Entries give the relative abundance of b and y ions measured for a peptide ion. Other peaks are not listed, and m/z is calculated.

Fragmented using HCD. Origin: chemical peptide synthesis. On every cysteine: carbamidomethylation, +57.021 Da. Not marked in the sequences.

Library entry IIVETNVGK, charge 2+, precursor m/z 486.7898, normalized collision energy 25
• 147.113,36 (y_1)
• 204.134,144 (y_2)
• 227.175,3459 (b_2)
• 303.203,99 (y_3)
• 326.244,254 (b_3)
• 373.706,484 (y_7^2)
• 417.246,128 (y_4)
• 430.248,263 (y_8^2)
• 455.286,50 (b_4)
• 518.293,716 (y_5)
• 556.334,14 (b_5)
• 647.336,1691 (y_6)
• 670.377,19 (b_6)
• 746.404,9999 (y_7)
• 769.445,21 (b_7)
• 859.488,980 (y_8)

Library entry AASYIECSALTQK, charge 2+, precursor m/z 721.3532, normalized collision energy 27
• 143.081,1373 (b_2)
• 147.113,632 (y_1)
• 230.114,2136 (b_3)
• 275.171,740 (y_2)
• 376.219,3130 (y_3)
• 393.177,1830 (b_4)
• 404.205,71 (y_7^2)
• 468.726,172 (y_8^2)
• 489.303,1179 (y_4)
• 506.261,982 (b_5)
• 525.268,750 (y_9^2)
• 560.340,969 (y_5)
• 606.800,604 (y_10^2)
• 635.304,295 (b_6)
• 647.372,1843 (y_6)
• 650.316,406 (y_11^2)
• 685.835,97 (y_12^2)
• 795.334,156 (b_7)
• 807.403,4123 (y_7)
• 882.366,153 (b_8)
• 936.445,9999 (y_8)
• 953.403,230 (b_9)
• 1049.530,5331 (y_9)
• 1066.487,202 (b_10)
• 1167.535,78 (b_11)
• 1212.593,1025 (y_10)
• 1299.625,902 (y_11)

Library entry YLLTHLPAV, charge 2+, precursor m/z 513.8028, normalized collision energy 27
• 118.086,2125 (y_1)
• 189.123,667 (y_2)
• 277.155,7177 (b_2)
• 286.176,3913 (y_3)
• 314.676,65 (b_5^2)
• 371.218,539 (b_6^2)
• 375.729,311 (y_7^2)
• 390.239,448 (b_3)
• 399.260,1000 (y_4)
• 419.745,933 (b_7^2)
• 432.271,265 (y_8^2)
• 455.263,1250 (b_8^2)
• 491.286,300 (b_4)
• 536.319,798 (y_5)
• 628.345,1171 (b_5)
• 637.367,2197 (y_6)
• 741.429,4824 (b_6)
• 750.451,9999 (y_7)
• 838.482,316 (b_7)
• 863.535,1772 (y_8)
• 909.519,3530 (b_8)

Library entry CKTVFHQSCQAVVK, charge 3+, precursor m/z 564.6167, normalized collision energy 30
• 147.113,6537 (y_1)
• 173.128,2091 (y_3^2)
• 246.181,4199 (y_2)
• 289.133,1265 (b_2)
• 345.250,798 (y_3)
• 387.192,1888 (b_6^2)
• 390.181,662 (b_3)
• 396.208,601 (y_7^2)
• 416.287,796 (y_4)
• 451.221,3044 (b_7^2)
• 460.237,835 (y_8^2)
• 489.249,447 (b_4)
• 494.737,654 (b_8^2)
• 528.766,2531 (y_9^2)
• 544.345,461 (y_5)
• 574.752,1103 (b_9^2)
• 602.301,3054 (y_10^2)
• 636.317,907 (b_5)
• 638.782,3056 (b_10^2)
• 651.835,1693 (y_11^2)
• 674.300,7367 (b_11^2)
• 702.359,9999 (y_12^2)
• 704.376,1284 (y_6)
• 723.834,4162 (b_12^2)
• 766.406,1294 (y_13^2)
• 773.369,3664 (b_13^2)
• 773.376,3664 (b_6)
• 791.408,5253 (y_7)
• 919.467,3347 (y_8)
• 1056.526,749 (y_9)

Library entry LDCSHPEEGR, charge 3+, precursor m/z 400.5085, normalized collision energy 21
• 232.140,321 (y_2)
• 294.143,1317 (y_5^2)
• 307.124,35 (b_5^2)
• 361.183,162 (y_3)
• 362.672,657 (y_6^2)
• 389.149,69 (b_3)
• 406.188,825 (y_7^2)
• 476.181,37 (b_4)
• 490.226,153 (y_4)
• 543.717,9999 (y_9^2)
• 587.278,2157 (y_5)
• 613.240,103 (b_5)
• 724.337,177 (y_6)
• 811.369,169 (y_7)

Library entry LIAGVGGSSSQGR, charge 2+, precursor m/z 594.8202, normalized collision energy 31
• 175.119,412 (y_1)
• 227.175,3842 (b_2)
• 232.140,353 (y_2)
• 298.213,1211 (b_3)
• 355.234,1226 (b_4)
• 417.707,671 (y_9^2)
• 446.218,308 (y_10^2)
• 447.231,392 (y_4)
• 454.302,1056 (b_5)
• 481.736,2954 (y_11^2)
• 534.263,855 (y_5)
• 538.278,437 (y_12^2)
• 621.295,688 (y_6)
• 678.317,2154 (y_7)
• 735.338,9999 (y_8)
• 834.406,1485 (y_9)
• 891.428,3427 (y_10)
• 962.465,6445 (y_11)

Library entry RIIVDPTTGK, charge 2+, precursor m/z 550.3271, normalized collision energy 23
• 147.113,281 (y_1)
• 204.134,616 (y_2)
• 305.182,633 (y_3)
• 383.277,58 (b_3)
• 398.240,51 (b_7^2)
• 406.230,71 (y_4)
• 482.345,182 (b_4)
• 503.282,8759 (y_5)
• 597.372,9999 (b_5)
• 618.309,109 (y_6)
• 795.472,549 (b_7)
• 896.520,564 (b_8)
• 943.546,159 (y_9)
• 953.541,451 (b_9)

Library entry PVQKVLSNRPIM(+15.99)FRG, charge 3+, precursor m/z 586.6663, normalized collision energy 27
• 197.128,3005 (b_2)
• 232.140,724 (y_2)
• 325.187,2444 (b_3)
• 453.282,1009 (b_4)
• 511.809,626 (b_9^2)
• 547.282,1665 (y_9^2)
• 552.350,952 (b_5)
• 603.824,3669 (y_10^2)
• 653.358,5644 (y_11^2)
• 717.406,6786 (y_12^2)
• 781.435,9999 (y_13^2)
• 830.969,1601 (y_14^2)

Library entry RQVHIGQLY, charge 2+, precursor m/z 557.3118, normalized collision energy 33
• 182.081,1138 (y_1)
• 261.151,1771 (b_4^2)
• 285.167,398 (b_2)
• 295.165,1308 (y_2)
• 317.693,1205 (b_5^2)
• 346.204,2898 (b_6^2)
• 384.235,952 (b_3)
• 410.233,9999 (b_7^2)
• 466.775,1941 (b_8^2)
• 521.294,5903 (b_4)
• 634.378,2204 (b_5)
• 691.400,2319 (b_6)
• 730.388,231 (y_6)
• 819.458,2491 (b_7)
• 932.542,118 (b_8)

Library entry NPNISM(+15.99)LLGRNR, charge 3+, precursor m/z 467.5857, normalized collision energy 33
• 175.119,1243 (y_1)
• 212.103,2561 (b_2)
• 251.646,1802 (y_4^2)
• 289.162,220 (y_2)
• 308.188,1678 (y_5^2)
• 326.146,365 (b_3)
• 364.730,2502 (y_6^2)
• 438.248,2242 (y_7^2)
• 481.764,9999 (y_8^2)
• 538.306,5390 (y_9^2)
• 595.327,6000 (y_10^2)
• 615.369,310 (y_5)
• 643.854,868 (y_11^2)
• 728.453,118 (y_6)

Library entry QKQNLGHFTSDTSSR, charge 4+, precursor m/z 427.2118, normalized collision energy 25
• 175.095,575 (y_3^2)
• 175.119,726 (y_1)
• 225.619,835 (y_4^2)
• 257.161,73 (b_2)
• 262.151,3740 (y_2)
• 349.183,9999 (y_3)
• 352.186,141 (b_9^3)
• 403.717,365 (b_7^2)
• 419.539,357 (b_11^3)
• 450.231,4440 (y_4)
• 477.251,300 (b_8^2)
• 482.232,795 (b_13^3)
• 499.262,328 (b_4)
• 526.594,297 (y_14^3)
• 527.775,504 (b_9^2)
• 547.747,798 (y_10^2)
• 565.258,1273 (y_5)
• 571.291,590 (b_10^2)
• 604.289,281 (y_11^2)
• 628.805,2883 (b_11^2)
• 652.290,1142 (y_6)
• 661.310,552 (y_12^2)
• 679.328,339 (b_12^2)
• 753.337,459 (y_7)
• 789.387,382 (y_14^2)
• 900.406,426 (y_8)

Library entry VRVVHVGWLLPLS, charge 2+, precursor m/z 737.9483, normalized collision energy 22
• 219.134,114 (y_2)
• 316.187,9999 (y_3)
• 429.271,1307 (y_4)
• 454.314,362 (b_4)
• 467.275,403 (b_8^2)
• 523.817,2236 (b_9^2)
• 542.355,159 (y_5)
• 580.359,6650 (b_10^2)
• 591.373,369 (b_5)
• 628.885,1335 (b_11^2)
• 685.427,4365 (b_12^2)
• 690.441,936 (b_6)
• 747.462,156 (b_7)
• 785.456,281 (y_7)
• 884.524,175 (y_8)
• 933.542,342 (b_8)
• 1021.583,193 (y_9)
• 1046.626,997 (b_9)
• 1159.710,6533 (b_10)

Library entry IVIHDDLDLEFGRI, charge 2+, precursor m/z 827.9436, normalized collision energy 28
• 213.160,2859 (b_2)
• 326.244,214 (b_3)
• 345.224,494 (y_3)
• 463.303,1135 (b_4)
• 492.293,967 (y_4)
• 578.330,677 (b_5)
• 621.336,535 (y_5)
• 665.325,9999 (y_11^2)
• 693.357,698 (b_6)
• 721.867,7792 (y_12^2)
• 734.420,1822 (y_6)
• 762.396,887 (b_13^2)
• 771.402,2863 (y_13^2)
• 806.441,451 (b_7)
• 849.446,1060 (y_7)
• 921.468,887 (b_8)
• 962.531,843 (y_8)
• 1077.557,1736 (y_9)
• 1163.594,485 (b_10)
• 1192.584,4067 (y_10)
• 1329.643,2359 (y_11)
• 1442.727,752 (y_12)

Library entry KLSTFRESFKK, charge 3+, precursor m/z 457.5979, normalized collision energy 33
• 147.113,8139 (y_1)
• 242.186,718 (b_2)
• 275.208,1797 (y_2)
• 329.218,115 (b_3)
• 397.730,40 (y_6^2)
• 422.276,224 (y_3)
• 430.266,60 (b_4)
• 431.743,73 (b_7^2)
• 471.264,370 (y_7^2)
• 475.259,279 (b_8^2)
• 509.308,501 (y_4)
• 521.788,956 (y_8^2)
• 548.793,737 (b_9^2)
• 565.304,9627 (y_9^2)
• 612.840,2000 (b_10^2)
• 621.846,9999 (y_10^2)
• 638.351,332 (y_5)
• 794.452,270 (y_6)
• 941.520,1034 (y_7)
• 949.510,155 (b_8)
• 1042.568,414 (y_8)
• 1096.579,4550 (b_9)
• 1129.600,597 (y_9)